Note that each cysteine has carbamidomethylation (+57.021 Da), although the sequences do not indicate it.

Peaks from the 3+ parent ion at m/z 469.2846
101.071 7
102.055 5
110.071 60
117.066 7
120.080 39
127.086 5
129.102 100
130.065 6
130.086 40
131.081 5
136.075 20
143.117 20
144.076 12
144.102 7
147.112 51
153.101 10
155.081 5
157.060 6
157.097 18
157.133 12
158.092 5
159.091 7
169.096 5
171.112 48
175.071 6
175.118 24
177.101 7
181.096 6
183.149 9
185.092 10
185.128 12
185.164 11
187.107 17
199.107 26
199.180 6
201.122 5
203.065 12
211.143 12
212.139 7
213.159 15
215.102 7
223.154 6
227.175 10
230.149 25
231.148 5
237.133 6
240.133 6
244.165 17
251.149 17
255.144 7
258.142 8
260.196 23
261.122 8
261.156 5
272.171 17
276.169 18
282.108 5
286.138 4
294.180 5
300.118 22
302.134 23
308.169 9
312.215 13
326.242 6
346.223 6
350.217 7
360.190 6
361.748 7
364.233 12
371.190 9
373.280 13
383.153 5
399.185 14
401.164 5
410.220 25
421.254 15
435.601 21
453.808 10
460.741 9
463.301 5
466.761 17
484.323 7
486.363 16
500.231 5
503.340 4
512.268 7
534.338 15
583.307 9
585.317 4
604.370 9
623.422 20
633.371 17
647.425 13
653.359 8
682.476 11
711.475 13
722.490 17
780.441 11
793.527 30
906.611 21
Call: TPSDVLAVHLLLK (near certain)
Modifications: none; Elemental formula: C65H112N16O18; Mass error: -1.5 ppm; Matched intensity: 51%
Interpreted peaks:
m/z 129.102: y1-H2O
m/z 110.071: imm H
m/z 147.112: y1
m/z 171.112: a2
m/z 130.086: y1-NH3
m/z 793.527: y7
m/z 199.107: b2
m/z 302.134: int(SDV)
m/z 260.196: y2
m/z 300.118: int(PSD)
m/z 906.611: y8
m/z 435.601: y12^3+
m/z 623.422: y5
m/z 722.490: y6
m/z 486.363: y4
m/z 421.254: int(LAVH)
m/z 399.185: int(PSDV)
m/z 373.280: y3
m/z 312.215: y5^2+
m/z 364.233: int(HLL)
m/z 453.808: y8^2+
m/z 460.741: b9^2+
m/z 604.370: y11^2+
m/z 583.307: int(PSDVLA)
m/z 308.169: int(AVH)
m/z 258.142: a3
m/z 350.217: int(VHL)
m/z 361.748: y6^2+
m/z 512.268: int(PSDVL)
m/z 181.096: b2-H2O
m/z 463.301: int(VHLL)
m/z 282.108: int(PSD-H2O)
m/z 500.231: b5
m/z 401.164: b4
m/z 383.153: b4-H2O
m/z 286.138: b3
m/z 503.340: y9^2+

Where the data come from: The digest was prepared with trypsin. Instrument: Q Exactive HF (fragmentation by HCD).